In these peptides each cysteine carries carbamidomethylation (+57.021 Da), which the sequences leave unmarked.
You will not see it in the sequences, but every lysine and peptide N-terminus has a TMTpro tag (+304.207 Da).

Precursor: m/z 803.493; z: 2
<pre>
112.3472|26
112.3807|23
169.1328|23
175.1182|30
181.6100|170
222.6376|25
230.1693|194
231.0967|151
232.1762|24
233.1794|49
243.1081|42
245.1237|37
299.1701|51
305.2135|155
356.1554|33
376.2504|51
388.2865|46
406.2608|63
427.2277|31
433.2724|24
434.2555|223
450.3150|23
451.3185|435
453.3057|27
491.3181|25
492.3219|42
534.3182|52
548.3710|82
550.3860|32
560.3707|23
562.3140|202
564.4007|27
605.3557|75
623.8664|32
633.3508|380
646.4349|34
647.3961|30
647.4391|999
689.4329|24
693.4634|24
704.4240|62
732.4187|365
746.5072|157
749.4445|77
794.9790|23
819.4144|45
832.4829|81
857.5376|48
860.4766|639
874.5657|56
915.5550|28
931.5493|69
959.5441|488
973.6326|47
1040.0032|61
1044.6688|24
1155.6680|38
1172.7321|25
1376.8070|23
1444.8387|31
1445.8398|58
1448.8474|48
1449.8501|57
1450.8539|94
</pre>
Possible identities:
* EQAVQVPVK (near certain)
Modified residues: only the fixed ones
Formula: C60[13C]14H126N14[15N]4O20
Monoisotopic mass: 1604.9747 Da
Intensity explained: 72%
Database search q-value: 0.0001
From protein: Protein PRRC2B (PRRC2B, Q5JSZ5)
Protein positions: 1582-1590
Observed mass: 1604.971 Da
Residues the ladder does not order: none
Peak annotations:
<pre>
112.3472|26 "n/a"
112.3807|23 "n/a"
169.1328|23 "n/a"
175.1182|30 "n/a"
181.6100|170 "n/a"
222.6376|25 "n/a"
230.1693|194 "n/a"
231.0967|151 "n/a"
232.1762|24 "n/a"
233.1794|49 "n/a"
243.1081|42 "n/a"
245.1237|37 "n/a"
299.1701|51 "int. QAV"
305.2135|155 "whole tag"
356.1554|33 "n/a"
376.2504|51 "n/a"
388.2865|46 "n/a"
406.2608|63 "a1"
427.2277|31 "int. QAVQ"
433.2724|24 "n/a"
434.2555|223 "b1"
450.3150|23 "n/a"
451.3185|435 "y1"
453.3057|27 "n/a"
491.3181|25 "n/a"
492.3219|42 "n/a"
534.3182|52 "a2"
548.3710|82 "n/a"
550.3860|32 "y2"
560.3707|23 "n/a"
562.3140|202 "b2"
564.4007|27 "n/a"
605.3557|75 "a3"
623.8664|32 "n/a"
633.3508|380 "b3"
646.4349|34 "n/a"
647.3961|30 "n/a"
647.4391|999 "y3"
689.4329|24 "n/a"
693.4634|24 "n/a"
704.4240|62 "a4"
732.4187|365 "b4"
746.5072|157 "y4"
749.4445|77 "n/a"
794.9790|23 "precursor-NH3²⁺"
819.4144|45 "n/a"
832.4829|81 "a5"
857.5376|48 "y5-NH3"
860.4766|639 "b5"
874.5657|56 "y5"
915.5550|28 "n/a"
931.5493|69 "a6"
959.5441|488 "b6"
973.6326|47 "y6"
1040.0032|61 "n/a"
1044.6688|24 "y7"
1155.6680|38 "b8"
1172.7321|25 "y8"
1376.8070|23 "n/a"
1444.8387|31 "n/a"
1445.8398|58 "n/a"
1448.8474|48 "n/a"
1449.8501|57 "n/a"
1450.8539|94 "n/a"
</pre>

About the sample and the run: The analysed material came from Homo sapiens. Conditions of this sample: material: Merkel cell carcinoma cells. Proteins were cut into peptides with trypsin. For these measurements the instrument was Orbitrap Eclipse and fragmentation was done by HCD.